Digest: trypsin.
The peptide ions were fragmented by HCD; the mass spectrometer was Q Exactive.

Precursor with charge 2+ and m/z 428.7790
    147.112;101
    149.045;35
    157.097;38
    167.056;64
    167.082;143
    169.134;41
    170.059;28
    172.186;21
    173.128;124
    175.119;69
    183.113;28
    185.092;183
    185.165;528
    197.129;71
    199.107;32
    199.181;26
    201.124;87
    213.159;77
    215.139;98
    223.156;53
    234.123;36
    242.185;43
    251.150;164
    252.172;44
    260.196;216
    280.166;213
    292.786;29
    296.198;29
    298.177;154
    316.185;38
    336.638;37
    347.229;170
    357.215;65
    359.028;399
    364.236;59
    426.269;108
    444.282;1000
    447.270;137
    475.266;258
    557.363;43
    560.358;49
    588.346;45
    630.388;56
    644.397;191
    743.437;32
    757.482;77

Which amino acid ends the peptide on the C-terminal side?
Lysine, i.e. K.

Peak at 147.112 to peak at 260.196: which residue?
Difference 113.084, in line with leucine or isoleucine (L/I) (residue mass 113.084).

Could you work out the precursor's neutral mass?
Result 855.543 Da; calc: (m/z − 1.00728) × 2.

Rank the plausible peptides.
VISIPSLK
How sure: 0.99

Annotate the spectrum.
444.282 -> y4, 185.165 -> a2, 260.196 -> y2, 280.166 -> int. SIP-H2O, 644.397 -> y6, 185.092 -> int. PS, 347.229 -> y3, 298.177 -> int. SIP, 167.082 -> int. PS-H2O, 173.128 -> int. IS-CO, 426.269 -> y4-H2O, 147.112 -> y1, 201.124 -> int. IS, 213.159 -> b2, 757.482 -> y7, 242.185 -> y2-H2O, 557.363 -> y5, 157.097 -> int. PS-CO, 183.113 -> int. IS-H2O

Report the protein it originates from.
Anthranilate synthase component 1 (MMYC01_203899, A0A175WBT2), residues 114 to 121.

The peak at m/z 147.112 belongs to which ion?
What appears at m/z 147.112 is y1, namely the last residue (K), charge 1+.

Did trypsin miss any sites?
The peptide contains none.

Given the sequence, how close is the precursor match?
The theoretical m/z is 428.7788, which gives an error of +0.6 ppm.